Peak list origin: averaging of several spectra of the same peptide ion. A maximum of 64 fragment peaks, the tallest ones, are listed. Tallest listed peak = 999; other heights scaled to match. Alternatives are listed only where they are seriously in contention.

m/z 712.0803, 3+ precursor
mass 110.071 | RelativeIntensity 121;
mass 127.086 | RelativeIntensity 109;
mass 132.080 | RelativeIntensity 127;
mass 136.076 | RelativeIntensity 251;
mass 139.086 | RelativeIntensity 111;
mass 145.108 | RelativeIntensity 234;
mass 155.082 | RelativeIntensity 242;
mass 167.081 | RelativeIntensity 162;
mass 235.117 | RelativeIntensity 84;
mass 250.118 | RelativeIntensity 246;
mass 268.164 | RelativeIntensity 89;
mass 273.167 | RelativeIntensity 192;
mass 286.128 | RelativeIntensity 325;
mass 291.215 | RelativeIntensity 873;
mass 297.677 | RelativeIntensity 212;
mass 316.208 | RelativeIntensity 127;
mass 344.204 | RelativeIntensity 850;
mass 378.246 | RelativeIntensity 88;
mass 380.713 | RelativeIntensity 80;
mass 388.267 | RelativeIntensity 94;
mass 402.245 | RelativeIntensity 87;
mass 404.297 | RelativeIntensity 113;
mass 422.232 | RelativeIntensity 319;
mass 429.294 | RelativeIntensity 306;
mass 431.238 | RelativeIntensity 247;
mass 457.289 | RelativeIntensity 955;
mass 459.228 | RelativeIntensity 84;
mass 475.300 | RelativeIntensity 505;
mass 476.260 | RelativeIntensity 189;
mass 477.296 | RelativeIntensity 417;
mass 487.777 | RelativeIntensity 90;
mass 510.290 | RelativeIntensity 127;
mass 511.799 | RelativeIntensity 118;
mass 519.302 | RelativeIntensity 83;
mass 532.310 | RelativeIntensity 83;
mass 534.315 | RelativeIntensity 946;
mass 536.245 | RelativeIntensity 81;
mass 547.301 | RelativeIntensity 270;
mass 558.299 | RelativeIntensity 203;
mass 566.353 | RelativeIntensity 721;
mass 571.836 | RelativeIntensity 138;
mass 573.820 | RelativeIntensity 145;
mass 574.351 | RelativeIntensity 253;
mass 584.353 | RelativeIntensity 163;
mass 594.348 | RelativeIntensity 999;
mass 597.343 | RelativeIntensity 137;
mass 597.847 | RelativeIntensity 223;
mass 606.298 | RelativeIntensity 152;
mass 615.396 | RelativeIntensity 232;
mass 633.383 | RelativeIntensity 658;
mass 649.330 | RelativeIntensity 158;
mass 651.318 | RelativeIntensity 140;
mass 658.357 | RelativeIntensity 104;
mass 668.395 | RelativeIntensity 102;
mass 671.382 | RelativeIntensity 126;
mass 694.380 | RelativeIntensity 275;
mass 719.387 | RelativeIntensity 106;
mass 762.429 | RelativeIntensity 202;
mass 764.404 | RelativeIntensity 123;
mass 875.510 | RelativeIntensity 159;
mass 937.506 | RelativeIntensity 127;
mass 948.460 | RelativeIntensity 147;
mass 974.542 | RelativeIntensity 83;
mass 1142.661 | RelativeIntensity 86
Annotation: 291.215 -> y1 +K[+144.1021]; 477.296 -> y2 +W; 534.315 -> y3 +G; 633.383 -> y4 +V; 762.429 -> y5 +E; 875.510 -> y6 +L; 1142.661 -> y9 +PGL; 571.836 -> y9 2+; 273.167 -> b2 +[+144.1021]-GA; 344.204 -> b3 +A; 457.289 -> b4 +L; 594.348 -> b5 +H; 297.677 -> b5 2+; 573.820 -> b11 2+; 380.713 -> b7-H2O 2+; 431.238 -> b8-H2O 2+; 487.777 -> b9-H2O 2+; 316.208 -> a3; 429.294 -> a4; 566.353 -> a5; 127.086 -> int. PG-CO; 155.082 -> int. PG; 235.117 -> int. HP; 268.164 -> int. IPG; 510.290 -> int. PGLLE; 110.071 -> H immonium; 145.108 -> tag ion
Peptide candidates:
* [+144.1021]-GAALHPSTIPGLLEVGWK[+144.1021] (99%)
Molecular formula: C94[13C]6H160N24[15N]2O25
Theoretical neutral mass: 2133.2190 Da
Matched intensity: 60%
Bonds covered: 12 of 17
Order not shown by the fragments: G1-A2, P6-I9, P10-G11

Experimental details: organism=Plasmodium falciparum. Precursors were fragmented using HCD.